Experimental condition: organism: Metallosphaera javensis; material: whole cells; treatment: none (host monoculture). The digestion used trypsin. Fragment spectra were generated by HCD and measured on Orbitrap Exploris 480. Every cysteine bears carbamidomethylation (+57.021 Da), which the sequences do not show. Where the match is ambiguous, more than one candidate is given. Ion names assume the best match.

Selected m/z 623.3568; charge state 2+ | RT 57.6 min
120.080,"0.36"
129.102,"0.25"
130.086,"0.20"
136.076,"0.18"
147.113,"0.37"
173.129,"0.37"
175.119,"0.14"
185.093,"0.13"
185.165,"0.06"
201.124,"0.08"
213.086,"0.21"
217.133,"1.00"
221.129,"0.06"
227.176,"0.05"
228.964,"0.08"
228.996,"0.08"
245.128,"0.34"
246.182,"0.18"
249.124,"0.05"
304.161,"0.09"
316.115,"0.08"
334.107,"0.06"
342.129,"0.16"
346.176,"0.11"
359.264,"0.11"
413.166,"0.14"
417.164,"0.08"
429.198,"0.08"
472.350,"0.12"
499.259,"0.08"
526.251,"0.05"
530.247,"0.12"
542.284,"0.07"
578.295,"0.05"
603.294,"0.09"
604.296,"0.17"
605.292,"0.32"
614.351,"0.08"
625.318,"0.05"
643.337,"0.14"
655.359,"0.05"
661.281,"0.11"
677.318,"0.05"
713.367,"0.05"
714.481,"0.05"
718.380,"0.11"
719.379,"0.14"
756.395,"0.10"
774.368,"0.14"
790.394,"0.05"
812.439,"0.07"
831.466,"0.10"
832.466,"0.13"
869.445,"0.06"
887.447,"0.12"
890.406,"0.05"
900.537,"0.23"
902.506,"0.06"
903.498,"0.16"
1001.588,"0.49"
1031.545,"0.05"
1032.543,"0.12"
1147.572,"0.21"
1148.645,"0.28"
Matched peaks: 120.080 [immonium F]; 129.102 [y1-H2O]; 130.086 [y1-NH3]; 147.113 [y1]; 217.133 [a2]; 221.129 [internal FT-CO]; 227.176 [internal IL]; 245.128 [b2]; 246.182 [y2]; 249.124 [internal FT]; 316.115 [internal GEE]; 346.176 [b3]; 359.264 [y3]; 417.164 [internal TGEE]; 429.198 [internal GEEI]; 472.350 [y4]; 614.351 [precursor-H2O^2]; 661.281 [b6]; 714.481 [y6]; 774.368 [b7]; 869.445 [b8-H2O]; 887.447 [b8]; 900.537 [y8]; 1001.588 [y9]; 1148.645 [y10]
Rank 1: PFTGEEILLVK
How sure: secure, 99%
Modified residues: none | Formula: C59H96N12O17 | Explained intensity: 53% | Backbone bonds with an ion: 9 of 10 | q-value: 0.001 | Neutral mass: 1244.699 Da | Termini: one end was not made by the enzyme | Residues the ladder does not order: G4-E5